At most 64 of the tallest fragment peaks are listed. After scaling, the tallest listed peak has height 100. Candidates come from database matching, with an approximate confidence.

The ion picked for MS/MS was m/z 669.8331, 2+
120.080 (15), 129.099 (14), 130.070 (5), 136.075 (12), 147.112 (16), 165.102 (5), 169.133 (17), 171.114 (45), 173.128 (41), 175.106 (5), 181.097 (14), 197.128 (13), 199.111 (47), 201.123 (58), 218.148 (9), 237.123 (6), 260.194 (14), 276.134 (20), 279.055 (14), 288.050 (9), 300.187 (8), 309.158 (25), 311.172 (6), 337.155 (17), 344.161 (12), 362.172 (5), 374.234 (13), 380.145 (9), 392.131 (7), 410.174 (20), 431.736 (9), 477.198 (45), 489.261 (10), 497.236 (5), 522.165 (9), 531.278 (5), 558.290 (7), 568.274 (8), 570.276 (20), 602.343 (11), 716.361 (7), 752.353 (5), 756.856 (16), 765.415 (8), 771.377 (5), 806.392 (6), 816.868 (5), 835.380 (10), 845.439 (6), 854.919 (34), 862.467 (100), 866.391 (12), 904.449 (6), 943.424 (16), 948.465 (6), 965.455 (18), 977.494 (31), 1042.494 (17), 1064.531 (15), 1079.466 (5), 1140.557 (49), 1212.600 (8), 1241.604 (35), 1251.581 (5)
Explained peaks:
  136.08 immonium Y
  147.11 y1
  171.11 a2
  181.10 b2-H2O
  260.19 y2
  344.16 b3-H2O
  362.17 b3
  380.15 internal-TYD
  431.74 y7^2
  477.20 b4
  489.26 y4
  602.34 y5
  716.36 internal-PYLDNL
  765.42 y6
  845.44 y7-NH3
  862.47 y7
  977.49 y8
  1079.47 b9
  1140.56 y9
  1241.60 y10
Suggested sequence: PTYDPYLDNLK [0.99]
Mods: none | Elemental formula: C62H91N13O20 | Calculated monoisotopic mass: 1337.6503 Da | Intensity explained: 42% | Backbone bonds with an ion: 9 of 10 | Species: Heligmosomoides polygyrus | Precursor neutral mass: 1337.652 Da

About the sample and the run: organism=Heligmosomoides polygyrus bakeri. The sample: material: excretory-secretory products; time: L4 stage (6 days post infection). The digesting enzyme was trypsin. The instrument used was LTQ Orbitrap Elite.